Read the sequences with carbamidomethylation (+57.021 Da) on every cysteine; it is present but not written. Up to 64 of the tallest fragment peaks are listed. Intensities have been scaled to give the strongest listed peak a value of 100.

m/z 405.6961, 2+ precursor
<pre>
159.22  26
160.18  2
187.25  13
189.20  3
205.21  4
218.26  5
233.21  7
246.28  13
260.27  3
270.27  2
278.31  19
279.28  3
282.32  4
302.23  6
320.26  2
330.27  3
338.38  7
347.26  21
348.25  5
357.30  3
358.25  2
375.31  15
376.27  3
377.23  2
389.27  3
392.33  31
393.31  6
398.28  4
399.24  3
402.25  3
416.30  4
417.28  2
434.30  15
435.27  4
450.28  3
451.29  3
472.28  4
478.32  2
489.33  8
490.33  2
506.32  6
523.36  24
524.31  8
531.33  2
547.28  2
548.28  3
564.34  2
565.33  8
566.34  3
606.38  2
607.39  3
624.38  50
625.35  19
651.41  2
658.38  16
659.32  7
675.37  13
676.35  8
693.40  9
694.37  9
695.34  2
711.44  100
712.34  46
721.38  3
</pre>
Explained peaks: 711.44 = y6, 624.38 = y5, 712.34 = y6 13C, 392.33 = y3, 159.22 = a2, 523.36 = y4, 347.26 = y6-18^2, 278.31 = y2, 625.35 = y5 13C, 375.31 = y3-17, 187.25 = b2, 693.40 = y6-18, 524.31 = y4 13C, 393.31 = y3 13C, 506.32 = y4-17, 607.39 = y5-17, 376.27 = y3-17 13C, 270.27 = b3-18, 606.38 = y5-18
Potential peptides:
* VSTMNMK [high]
PTMs: none
Monoisotopic mass: 809.3775 Da
Precursor mass error: +0.1 ppm
Backbone bonds with an ion: 5 of 6
Precursor neutral mass: 809.378 Da
Order not shown by the fragments: M6-K7

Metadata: The sample: organism: enrichment culture (Acetobacterium wieringae and Comamonas sp.); material: cells; medium: H2/bicarbonate minimal medium; treatment: isoprene; time: 10 days. For digestion, trypsin was used. Fragmentation was carried out by HCD, with Orbitrap Fusion Lumos as the instrument. MS2 resolution: low (0.5 m/z tolerance).